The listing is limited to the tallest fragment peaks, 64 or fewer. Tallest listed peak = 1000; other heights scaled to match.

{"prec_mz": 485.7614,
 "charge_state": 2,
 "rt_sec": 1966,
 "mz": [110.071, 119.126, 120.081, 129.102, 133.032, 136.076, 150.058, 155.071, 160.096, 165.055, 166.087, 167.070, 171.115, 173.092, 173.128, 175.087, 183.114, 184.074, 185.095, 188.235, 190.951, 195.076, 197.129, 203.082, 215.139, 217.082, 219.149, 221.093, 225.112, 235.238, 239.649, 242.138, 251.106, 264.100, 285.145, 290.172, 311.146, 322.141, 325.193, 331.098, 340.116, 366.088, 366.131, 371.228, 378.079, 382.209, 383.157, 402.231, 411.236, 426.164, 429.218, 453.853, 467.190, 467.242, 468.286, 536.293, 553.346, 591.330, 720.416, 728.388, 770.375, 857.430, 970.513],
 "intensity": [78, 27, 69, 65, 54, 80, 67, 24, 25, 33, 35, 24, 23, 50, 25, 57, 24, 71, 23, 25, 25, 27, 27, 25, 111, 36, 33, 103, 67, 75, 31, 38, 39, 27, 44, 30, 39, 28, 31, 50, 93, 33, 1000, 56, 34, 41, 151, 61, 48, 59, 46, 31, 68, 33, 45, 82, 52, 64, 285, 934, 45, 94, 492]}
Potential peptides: {"LEHRIATM": "99%"}
Mods: none; Monoisotopic mass: 969.5066 Da; Precursor error: +1.7 ppm; Cleavages seen: 7 of 7; Protein: Ninein (NIN, Q8N4C6); Protein positions: 1736-1743; Taxon: Homo sapiens; Residues whose order the peaks leave open: none
Identified fragments: 110.071 -> imm H; 150.058 -> y1; 215.139 -> a2; 251.106 -> y2; 322.141 -> y3; 325.193 -> b5²⁺; 402.231 -> b7-H2O²⁺; 411.236 -> b7²⁺; 429.218 -> y7²⁺; 536.293 -> b4; 591.330 -> y5; 720.416 -> b6; 728.388 -> y6; 857.430 -> y7; 970.513 -> p

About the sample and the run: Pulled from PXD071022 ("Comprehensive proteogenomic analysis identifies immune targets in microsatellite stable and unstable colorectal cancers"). The sample under study is from Homo sapiens. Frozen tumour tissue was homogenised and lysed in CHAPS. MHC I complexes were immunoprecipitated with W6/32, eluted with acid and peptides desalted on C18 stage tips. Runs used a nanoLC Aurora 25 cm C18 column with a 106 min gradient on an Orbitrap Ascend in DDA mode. Recorded for this sample: material: primary tumor tissue (large intestine); clinical group: colorectal adenocarcinoma; extract: HLA class I peptides (W6/32 immunoprecipitation). Data were acquired on peptides that had not been treated with a protease. The mass spectrometer was Orbitrap Ascend.